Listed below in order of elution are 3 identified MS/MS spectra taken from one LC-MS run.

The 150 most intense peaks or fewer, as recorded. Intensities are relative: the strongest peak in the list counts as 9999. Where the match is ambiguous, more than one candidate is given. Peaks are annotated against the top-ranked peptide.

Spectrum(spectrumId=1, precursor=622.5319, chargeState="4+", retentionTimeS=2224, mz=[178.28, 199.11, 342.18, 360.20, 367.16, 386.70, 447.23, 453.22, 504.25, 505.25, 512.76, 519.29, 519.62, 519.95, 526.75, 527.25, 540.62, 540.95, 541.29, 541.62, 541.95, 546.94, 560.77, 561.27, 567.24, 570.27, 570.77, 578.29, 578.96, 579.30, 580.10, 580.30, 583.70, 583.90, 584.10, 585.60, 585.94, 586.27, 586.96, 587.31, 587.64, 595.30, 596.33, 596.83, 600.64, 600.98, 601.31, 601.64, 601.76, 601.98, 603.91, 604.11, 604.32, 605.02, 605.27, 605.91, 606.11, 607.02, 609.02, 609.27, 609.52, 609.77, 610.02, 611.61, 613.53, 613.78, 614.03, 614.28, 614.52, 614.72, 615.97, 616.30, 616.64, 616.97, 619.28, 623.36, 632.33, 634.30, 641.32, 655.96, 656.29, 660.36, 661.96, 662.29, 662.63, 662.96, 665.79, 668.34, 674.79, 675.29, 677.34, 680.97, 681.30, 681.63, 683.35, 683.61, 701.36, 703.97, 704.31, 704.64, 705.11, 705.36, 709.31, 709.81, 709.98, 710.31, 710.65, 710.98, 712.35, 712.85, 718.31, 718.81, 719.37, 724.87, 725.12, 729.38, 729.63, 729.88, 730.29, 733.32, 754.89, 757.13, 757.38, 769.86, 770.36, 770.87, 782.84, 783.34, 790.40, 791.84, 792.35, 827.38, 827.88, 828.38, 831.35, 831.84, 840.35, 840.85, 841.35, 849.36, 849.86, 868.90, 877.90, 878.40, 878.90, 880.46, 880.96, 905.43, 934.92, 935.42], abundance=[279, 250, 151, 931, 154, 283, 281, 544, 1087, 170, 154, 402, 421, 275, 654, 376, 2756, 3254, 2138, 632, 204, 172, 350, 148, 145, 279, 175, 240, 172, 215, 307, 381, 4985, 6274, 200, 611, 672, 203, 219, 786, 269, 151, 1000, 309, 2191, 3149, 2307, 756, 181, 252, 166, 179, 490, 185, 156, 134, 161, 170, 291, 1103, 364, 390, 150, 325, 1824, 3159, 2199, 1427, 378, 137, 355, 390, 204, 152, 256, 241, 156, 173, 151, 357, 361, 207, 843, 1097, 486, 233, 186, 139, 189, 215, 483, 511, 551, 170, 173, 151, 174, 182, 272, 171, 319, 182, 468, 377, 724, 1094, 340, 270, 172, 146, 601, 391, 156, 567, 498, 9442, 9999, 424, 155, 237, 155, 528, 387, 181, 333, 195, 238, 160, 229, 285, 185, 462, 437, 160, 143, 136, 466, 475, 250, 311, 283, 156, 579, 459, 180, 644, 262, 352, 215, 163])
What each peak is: y4 at 360.20; y8++ at 367.16; b8-H2O++ at 386.70; y5 at 447.23; b9++ at 453.22; y6 at 504.25; y6 M+1 at 505.25; b10++ at 526.75; b10++ M+1 at 527.25; b11++ at 570.27; b11++ M+1 at 570.77; b16+++ at 585.60; b16+++ M+1 at 585.94; b16+++ M+2 at 586.27; y12-H2O++ at 601.76; y7 at 619.28; b6 at 632.33; b12++ at 634.30; b18+++ at 661.96; b18+++ M+1 at 662.29; b18+++ M+2 at 662.63; b18+++ M+3 at 662.96; y13-H2O++ at 665.79; y13++ at 674.79; y13++ M+1 at 675.29; b19+++ at 680.97; b19+++ M+1 at 681.30; b19+++ M+2 at 681.63; b7-H2O at 701.36; y14-H2O++ at 709.31; y14-H2O++ M+1 at 709.81; b20+++ at 709.98; b20+++ M+1 at 710.31; b20+++ M+2 at 710.65; b20+++ M+3 at 710.98; b13++ at 712.35; b13++ M+1 at 712.85; y14++ at 718.31; y14++ M+1 at 718.81; b7 at 719.37; y8 at 733.32; b14++ at 769.86; b14++ M+1 at 770.36; b14++ M+2 at 770.87; y15-H2O++ at 782.84; y15-H2O++ M+1 at 783.34; b8 at 790.40; y15++ at 791.84; y15++ M+1 at 792.35; b15++ at 827.38; b15++ M+1 at 827.88; b15++ M+2 at 828.38; y16-H2O++ at 840.35; y16-H2O++ M+1 at 840.85; y16-H2O++ M+2 at 841.35; y16++ at 849.36; y16++ M+1 at 849.86; b16-H2O++ at 868.90; b16++ at 877.90; b16++ M+1 at 878.40; b16++ M+2 at 878.90; b9 at 905.43; b17++ at 934.92; b17++ M+1 at 935.42
Peptide: RSLSTSSADFSQRDDTNDGSGGAR
Probability: 0.99
Formula: C96H155N35O43 | Neutral mass: 2486.098 Da

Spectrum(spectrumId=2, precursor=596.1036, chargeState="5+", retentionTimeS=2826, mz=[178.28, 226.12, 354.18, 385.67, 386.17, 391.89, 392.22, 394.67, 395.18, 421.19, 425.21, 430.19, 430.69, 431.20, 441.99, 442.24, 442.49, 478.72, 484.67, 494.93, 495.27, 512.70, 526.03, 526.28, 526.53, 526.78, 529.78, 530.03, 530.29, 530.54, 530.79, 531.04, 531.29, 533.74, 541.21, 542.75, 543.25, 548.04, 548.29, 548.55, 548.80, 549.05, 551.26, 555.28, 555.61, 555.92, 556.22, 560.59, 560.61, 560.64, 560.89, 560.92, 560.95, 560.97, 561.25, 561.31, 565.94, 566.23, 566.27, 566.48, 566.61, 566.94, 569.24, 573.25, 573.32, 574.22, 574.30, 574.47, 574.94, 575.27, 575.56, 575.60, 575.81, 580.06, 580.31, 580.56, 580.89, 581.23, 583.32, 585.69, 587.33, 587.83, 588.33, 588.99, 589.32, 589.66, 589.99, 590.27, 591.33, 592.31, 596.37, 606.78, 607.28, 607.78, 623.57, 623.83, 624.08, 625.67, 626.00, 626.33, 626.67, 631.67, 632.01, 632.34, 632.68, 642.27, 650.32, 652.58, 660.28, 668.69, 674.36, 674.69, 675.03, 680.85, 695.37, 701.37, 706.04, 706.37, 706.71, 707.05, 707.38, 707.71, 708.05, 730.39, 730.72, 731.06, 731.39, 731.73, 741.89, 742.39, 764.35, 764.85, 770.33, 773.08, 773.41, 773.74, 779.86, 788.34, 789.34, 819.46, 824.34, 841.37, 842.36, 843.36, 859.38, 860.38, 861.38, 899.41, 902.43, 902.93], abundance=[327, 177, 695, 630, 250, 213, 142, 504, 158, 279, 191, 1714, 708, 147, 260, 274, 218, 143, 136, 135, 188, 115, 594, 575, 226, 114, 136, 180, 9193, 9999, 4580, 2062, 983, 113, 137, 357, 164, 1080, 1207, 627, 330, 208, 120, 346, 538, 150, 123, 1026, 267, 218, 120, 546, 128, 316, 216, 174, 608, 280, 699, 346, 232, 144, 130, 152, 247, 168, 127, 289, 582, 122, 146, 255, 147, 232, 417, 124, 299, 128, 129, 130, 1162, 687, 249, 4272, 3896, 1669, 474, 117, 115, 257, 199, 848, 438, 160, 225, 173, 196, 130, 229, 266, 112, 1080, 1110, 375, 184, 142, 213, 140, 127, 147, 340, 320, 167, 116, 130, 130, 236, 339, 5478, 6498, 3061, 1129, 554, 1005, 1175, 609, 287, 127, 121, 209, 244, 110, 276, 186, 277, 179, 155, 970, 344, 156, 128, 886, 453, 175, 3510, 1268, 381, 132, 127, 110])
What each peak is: internal PQ at 226.12; internal PQQ at 354.18; y11+++ at 391.89; y11+++ M+1 at 392.22; internal QAPQ at 425.21; y14+++ at 494.93; y14+++ M+1 at 495.27; y10-NH3++ at 530.29; y10-NH3++ M+1 at 530.79; y10-NH3++ M+2 at 531.29; b5-NH3 at 556.22; b5 at 573.25; y11++ at 587.33; y11++ M+1 at 587.83; y11++ M+2 at 588.33; y17+++ at 588.99; y17+++ M+1 at 589.32; y17+++ M+2 at 589.66; y17+++ M+3 at 589.99; internal PGKPPD at 592.31; y18+++ at 631.67; y18+++ M+1 at 632.01; y18+++ M+2 at 632.34; y18+++ M+3 at 632.68; b6-H2O at 642.27; b6 at 660.28; y19+++ at 674.36; y19+++ M+1 at 674.69; y19+++ M+2 at 675.03; y20+++ at 706.71; y20+++ M+1 at 707.05; y20+++ M+2 at 707.38; y20+++ M+3 at 707.71; y21+++ at 730.39; y21+++ M+1 at 730.72; y21+++ M+2 at 731.06; y21+++ M+3 at 731.39; y14++ at 741.89; y14++ M+1 at 742.39; b7-H2O at 770.33; y22+++ at 773.08; y22+++ M+1 at 773.41; y22+++ M+2 at 773.74; b7 at 788.34; b7 M+1 at 789.34; b8-H2O at 841.37; b8-NH3 at 842.36; b8-NH3 M+1 at 843.36; b8 at 859.38; b8 M+1 at 860.38; b8 M+2 at 861.38; b17++ at 902.43; b17++ M+1 at 902.93
Peptide: QELDSSQAPQQPGKPPDPGRPPQHGLSK
Probability: 0.90
Formula: C127H202N40O43 | Neutral mass: 2975.482 Da

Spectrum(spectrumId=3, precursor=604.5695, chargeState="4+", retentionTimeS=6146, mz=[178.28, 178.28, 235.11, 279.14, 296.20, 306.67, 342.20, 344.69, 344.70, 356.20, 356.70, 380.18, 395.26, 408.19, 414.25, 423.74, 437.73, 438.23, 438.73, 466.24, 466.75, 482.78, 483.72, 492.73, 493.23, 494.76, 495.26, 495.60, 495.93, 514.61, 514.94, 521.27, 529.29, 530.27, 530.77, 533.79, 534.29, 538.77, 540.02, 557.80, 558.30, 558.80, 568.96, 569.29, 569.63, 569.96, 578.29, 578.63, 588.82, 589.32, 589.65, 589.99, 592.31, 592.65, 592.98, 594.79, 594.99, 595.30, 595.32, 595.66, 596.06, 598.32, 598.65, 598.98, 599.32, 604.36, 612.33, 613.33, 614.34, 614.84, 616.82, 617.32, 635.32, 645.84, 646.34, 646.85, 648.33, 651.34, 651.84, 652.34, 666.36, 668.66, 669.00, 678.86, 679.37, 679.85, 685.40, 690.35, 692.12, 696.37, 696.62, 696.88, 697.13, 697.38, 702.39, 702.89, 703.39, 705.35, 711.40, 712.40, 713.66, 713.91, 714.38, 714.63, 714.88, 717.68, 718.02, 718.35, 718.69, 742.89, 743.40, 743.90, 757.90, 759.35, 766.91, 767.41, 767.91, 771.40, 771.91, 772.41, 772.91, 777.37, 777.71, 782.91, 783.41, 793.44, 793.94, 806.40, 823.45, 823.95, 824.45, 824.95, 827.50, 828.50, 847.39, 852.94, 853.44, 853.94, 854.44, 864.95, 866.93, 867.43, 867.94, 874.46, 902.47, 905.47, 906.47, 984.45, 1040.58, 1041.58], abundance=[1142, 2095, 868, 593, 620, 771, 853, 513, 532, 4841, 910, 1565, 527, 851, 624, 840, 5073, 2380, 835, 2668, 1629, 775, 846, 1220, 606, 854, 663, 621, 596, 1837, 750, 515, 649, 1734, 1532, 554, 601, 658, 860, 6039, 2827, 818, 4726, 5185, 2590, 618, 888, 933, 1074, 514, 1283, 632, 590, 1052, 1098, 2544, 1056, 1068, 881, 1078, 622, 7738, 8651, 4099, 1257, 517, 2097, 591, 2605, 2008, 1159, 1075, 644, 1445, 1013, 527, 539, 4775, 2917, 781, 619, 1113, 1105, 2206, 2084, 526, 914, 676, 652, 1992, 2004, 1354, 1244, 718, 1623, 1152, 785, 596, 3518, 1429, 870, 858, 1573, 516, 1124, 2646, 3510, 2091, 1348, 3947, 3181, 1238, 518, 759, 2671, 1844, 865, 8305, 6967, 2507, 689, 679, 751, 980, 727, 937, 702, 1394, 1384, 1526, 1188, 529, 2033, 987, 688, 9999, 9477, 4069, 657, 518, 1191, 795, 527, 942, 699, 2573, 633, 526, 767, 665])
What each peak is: b5++ at 306.67; y5++ at 344.69; b6++ at 356.20; b6++ M+1 at 356.70; b7++ at 437.73; b7++ M+1 at 438.23; b7++ M+2 at 438.73; b8++ at 466.24; b8++ M+1 at 466.75; b9++ at 494.76; b9++ M+1 at 495.26; y13+++ at 495.60; y13+++ M+1 at 495.93; y14+++ at 514.61; y14+++ M+1 at 514.94; b10-H2O++ at 521.27; y8++ at 529.29; b10++ at 530.27; b10++ M+1 at 530.77; y9++ at 557.80; y9++ M+1 at 558.30; y9++ M+2 at 558.80; y15+++ at 568.96; y15+++ M+1 at 569.29; y15+++ M+2 at 569.63; y15+++ M+3 at 569.96; b11++ at 594.79; b11++ M+1 at 595.30; b5 at 612.33; b5 M+1 at 613.33; y10++ at 614.34; y10++ M+1 at 614.84; b12++ at 651.34; b12++ M+1 at 651.84; b12++ M+2 at 652.34; y11++ at 678.86; y11++ M+1 at 679.37; b13++ at 679.85; b6 at 711.40; b6 M+1 at 712.40; y12++ at 714.38; y12++ M+1 at 714.88; y13++ at 742.89; y13++ M+1 at 743.40; y13++ M+2 at 743.90; y14++ at 771.40; y14++ M+1 at 771.91; y14++ M+2 at 772.41; y14++ M+3 at 772.91; y15++ at 852.94; y15++ M+1 at 853.44; y15++ M+2 at 853.94; y15++ M+3 at 854.44; b7 at 874.46; y16++ at 902.47
Peptide: VRPC(+57.02)VVYGGAEIGQQIRDLER
Probability: 0.99
Formula: C103H171N33O32S | Neutral mass: 2414.249 Da

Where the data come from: Sample source (organism): Mus musculus. Cross-linking mass spectrometry of mouse hippocampal synaptosomes cross-linked with DSSO to map synaptic protein complexes. Three biologically independent replicates were analysed, each fractionated by strong cation exchange. Sample conditions: material: hippocampal synaptosomes; treatment: DSSO cross-linking. enzyme=trypsin. Fragmentation by CID; spectra measured on LTQ Orbitrap.